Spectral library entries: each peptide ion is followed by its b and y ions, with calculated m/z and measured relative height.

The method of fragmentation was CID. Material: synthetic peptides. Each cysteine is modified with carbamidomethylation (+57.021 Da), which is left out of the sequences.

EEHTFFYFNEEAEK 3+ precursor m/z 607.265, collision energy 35
259.092	2	b2
276.155	8	y2
303.142	1	y5^2
347.193	7	y3
360.164	14	y6^2
396.151	11	b3
433.698	32	y7^2
476.235	26	y4
477.703	36	b7^2
515.230	40	y8^2
551.237	78	b8^2
588.764	22	y9^2
644.267	10	b5
662.298	5	y10^2
672.780	7	b10^2
712.822	3	y11^2
719.321	100	y6
737.302	7	b11^2
772.820	28	b12^2
781.352	2	y12^2
791.336	24	b6
837.341	24	b13^2
845.873	2	y13^2
866.389	60	y7
954.399	34	b7
1029.452	18	y8
1101.468	10	b8

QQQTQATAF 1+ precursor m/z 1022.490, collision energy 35
385.183	5	b3
486.231	6	b4
537.267	4	y5
614.289	11	b5
638.314	9	y6
685.326	23	b6
766.373	13	y7
786.374	35	b7
857.411	100	b8
894.432	1	y8

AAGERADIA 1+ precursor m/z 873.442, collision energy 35
485.247	7	b5
545.304	6	y5
556.284	3	b6
671.311	100	b7
731.368	3	y7
784.395	39	b8
802.405	13	y8

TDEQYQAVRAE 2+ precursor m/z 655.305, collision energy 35
217.082	2	b2
219.098	5	y2
346.124	4	b3
375.199	100	y3
474.183	35	b4
482.746	2	y8^2
545.304	35	y5
546.259	37	b9^2
547.267	6	y9^2
581.778	21	b10^2
637.246	28	b5
673.363	25	y6
765.305	11	b6
836.342	41	b7
935.411	63	b8
964.485	7	y8
1091.512	23	b9
1093.527	4	y9
1162.549	3	b10

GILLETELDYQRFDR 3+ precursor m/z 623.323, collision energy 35
284.197	18	b3
397.281	11	b4
437.214	1	y3
442.722	7	y6^2
500.236	11	y7^2
526.324	10	b5
556.778	12	y8^2
671.823	37	y10^2
716.378	1	b12^2
736.344	44	y11^2
756.414	3	b7
792.886	82	y12^2
849.428	100	y13^2
869.498	4	b8
984.525	1	b9

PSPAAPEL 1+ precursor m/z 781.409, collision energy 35
282.145	2	b3
353.182	6	b4
358.197	39	y3
424.219	74	b5
429.234	12	y4
521.272	3	b6
597.324	100	y6
650.314	15	b7
684.356	3	y7

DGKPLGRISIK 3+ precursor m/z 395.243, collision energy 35
130.602	7	y2^2
147.113	7	y1
173.056	8	b2
284.658	3	b6^2
301.151	3	b3
362.709	2	b7^2
419.251	2	b8^2
442.290	100	y8^2
460.313	2	y4
462.767	7	b9^2
506.337	6	y9^2
511.287	2	b5
519.309	49	b10^2
534.848	7	y10^2
673.436	2	y6

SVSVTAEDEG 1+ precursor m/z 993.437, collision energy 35
320.109	1	y3
474.256	12	b5
520.189	15	y5
545.293	9	b6
621.236	43	y6
674.336	22	b7
720.305	20	y7
789.362	86	b8
807.337	60	y8
918.405	100	b9

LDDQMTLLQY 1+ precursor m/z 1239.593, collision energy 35
423.224	3	y3
472.204	3	b4
536.308	3	y4
603.244	4	b5
637.356	5	y5
704.292	16	b6
768.396	4	y6
817.376	63	b7
896.455	3	y7
930.460	84	b8
1011.482	6	y8
1058.519	100	b9

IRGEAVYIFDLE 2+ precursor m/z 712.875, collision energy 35
261.145	13	y2
270.192	14	b2
313.685	2	b6^2
376.171	21	y3
395.216	4	b7^2
451.758	12	b8^2
456.257	8	b4
523.240	49	y4
525.293	12	b9^2
527.294	11	b5
582.806	79	b10^2
626.362	85	b6
636.324	36	y5
639.348	80	b11^2
656.333	14	y11^2
789.425	42	b7
799.387	43	y6
898.456	7	y7
902.509	100	b8
969.493	6	y8
1049.578	45	b9
1155.557	5	y10
1164.605	54	b10
1277.689	7	b11

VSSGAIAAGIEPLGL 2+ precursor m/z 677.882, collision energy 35
302.207	2	y3
399.260	30	y4
402.198	3	b5
515.282	20	b6
528.303	53	y5
586.320	48	b7
641.387	8	y6
657.357	71	b8
698.408	100	y7
714.378	5	b9
769.445	30	y8
827.462	52	b10
840.483	34	y9
953.567	13	y10
956.505	29	b11
1024.604	5	y11
1166.642	9	b13
1223.663	4	b14

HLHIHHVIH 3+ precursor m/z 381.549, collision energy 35
156.077	98	y1
184.618	2	y3^2
251.150	44	b2
253.148	56	y4^2
269.161	19	y2
319.680	28	b5^2
321.677	40	y5^2
368.229	23	y3
388.209	25	b3
437.743	100	b7^2
446.749	52	y7^2
494.285	90	b8^2
501.293	18	b4
503.291	64	y8^2
505.288	42	y4
638.352	18	b5
642.347	9	y5
755.431	3	y6
775.411	2	b6